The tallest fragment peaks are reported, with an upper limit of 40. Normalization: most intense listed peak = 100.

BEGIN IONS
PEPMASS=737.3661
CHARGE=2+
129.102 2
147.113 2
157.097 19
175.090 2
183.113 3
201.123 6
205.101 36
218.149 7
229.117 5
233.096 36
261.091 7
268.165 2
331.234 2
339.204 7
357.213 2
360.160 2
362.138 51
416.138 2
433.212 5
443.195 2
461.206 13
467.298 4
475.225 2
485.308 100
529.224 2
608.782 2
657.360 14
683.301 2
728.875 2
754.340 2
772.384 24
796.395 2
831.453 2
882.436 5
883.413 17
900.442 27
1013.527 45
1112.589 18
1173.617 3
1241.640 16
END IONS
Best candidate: TMEVLQDGDPGLAK (0.99)
Molecular formula: C62H104N16O23S
Monoisotopic mass: 1472.7181 Da
Precursor error: -0.3 ppm
Matched intensity: 90%
Bonds covered: 10 of 13
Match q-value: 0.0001
Neutral mass: 1472.718 Da
Fragment assignments: 129.102 (y1-H2O), 147.113 (y1), 201.123 (y2-NH3), 205.101 (a2), 218.149 (y2), 229.117 (int(EV)), 233.096 (b2), 261.091 (int(ME)), 268.165 (int(PGL)), 331.234 (y3), 339.204 (int(PGLA)), 360.160 (int(MEV)), 362.138 (b3), 416.138 (int(QDGD)), 433.212 (a4), 443.195 (b4-H2O), 461.206 (b4), 485.308 (y5), 657.360 (y7), 772.384 (y8), 882.436 (y9-H2O), 883.413 (y9-NH3), 900.442 (y9), 1013.527 (y10), 1112.589 (y11), 1241.640 (y12)

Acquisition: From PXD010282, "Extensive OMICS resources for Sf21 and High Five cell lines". Organisms in this study: Spodoptera frugiperda and Trichoplusia ni. Recorded for this sample: strain: High Five; material: cells; extract: tryptic peptides, high pH reversed-phase prefractionated; method: MaxQuant Andromeda peak list, HCD FTMS. The proteins had been digested by trypsin. Multiply charged fragments may be listed at their singly charged m/z, since the data were charge-deconvoluted.